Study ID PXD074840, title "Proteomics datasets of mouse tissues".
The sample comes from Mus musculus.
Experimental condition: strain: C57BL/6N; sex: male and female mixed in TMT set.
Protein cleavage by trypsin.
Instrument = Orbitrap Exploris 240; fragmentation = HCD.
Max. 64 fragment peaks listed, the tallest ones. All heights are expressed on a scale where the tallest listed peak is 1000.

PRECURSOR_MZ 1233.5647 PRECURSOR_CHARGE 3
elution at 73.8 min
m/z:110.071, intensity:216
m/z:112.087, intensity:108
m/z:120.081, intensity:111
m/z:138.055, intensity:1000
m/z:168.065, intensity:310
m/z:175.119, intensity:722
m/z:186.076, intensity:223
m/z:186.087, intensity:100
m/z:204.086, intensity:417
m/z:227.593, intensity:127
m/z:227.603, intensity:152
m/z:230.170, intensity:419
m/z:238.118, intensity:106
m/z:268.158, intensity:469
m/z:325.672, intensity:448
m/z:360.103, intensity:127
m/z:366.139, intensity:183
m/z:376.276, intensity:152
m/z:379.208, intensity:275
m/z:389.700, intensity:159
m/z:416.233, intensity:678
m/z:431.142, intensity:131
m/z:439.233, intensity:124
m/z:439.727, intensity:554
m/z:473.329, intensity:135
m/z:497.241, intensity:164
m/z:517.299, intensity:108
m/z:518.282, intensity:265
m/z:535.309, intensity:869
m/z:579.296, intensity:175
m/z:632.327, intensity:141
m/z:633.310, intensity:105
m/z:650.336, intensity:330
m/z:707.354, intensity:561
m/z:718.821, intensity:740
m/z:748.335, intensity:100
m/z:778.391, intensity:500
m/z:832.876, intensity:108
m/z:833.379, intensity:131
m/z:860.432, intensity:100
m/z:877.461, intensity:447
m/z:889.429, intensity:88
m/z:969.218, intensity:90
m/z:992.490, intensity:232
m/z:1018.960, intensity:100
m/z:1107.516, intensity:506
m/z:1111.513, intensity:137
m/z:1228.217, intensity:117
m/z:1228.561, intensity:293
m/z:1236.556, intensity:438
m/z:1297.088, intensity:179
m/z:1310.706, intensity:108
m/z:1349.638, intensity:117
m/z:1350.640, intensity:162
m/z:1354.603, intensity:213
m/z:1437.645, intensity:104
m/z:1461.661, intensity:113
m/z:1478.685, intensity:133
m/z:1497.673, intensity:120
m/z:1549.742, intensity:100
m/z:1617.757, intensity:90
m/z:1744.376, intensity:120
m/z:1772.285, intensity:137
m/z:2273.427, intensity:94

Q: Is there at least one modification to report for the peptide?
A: Yes. Modification list: a TMT 6/10/11-plex tag on the N-terminus.

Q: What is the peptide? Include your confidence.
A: (tmt)-ADYQAVDDEIEANIEEIDANEEDIDDGFRR
Match probability: 99%

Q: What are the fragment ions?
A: 112.087 [imm R-NH3], 120.081 [imm F], 175.119 [y1+], 186.087 [AN internal], 230.170 [intact tag], 268.158 [y4++], 325.672 [y5++], 360.103 [DDE internal], 416.233 [b2+], 439.727 [y7++], 497.241 [y8++], 517.299 [y4-H2O+], 518.282 [y4-NH3+], 535.309 [y4+], 579.296 [b3+], 632.327 [y5-H2O+], 633.310 [y5-NH3+], 650.336 [y5+], 707.354 [b4+], 718.821 [y12++], 748.335 [y6-NH3+], 778.391 [b5+], 832.876 [y14++], 833.379 [y14++ isotope], 860.432 [b6-NH3+], 877.461 [b6+], 992.490 [b7+], 1107.516 [b8+], 1236.556 [b9+], 1349.638 [b10+], 1350.640 [b10+ isotope], 1461.661 [b11-NH3+], 1478.685 [b11+]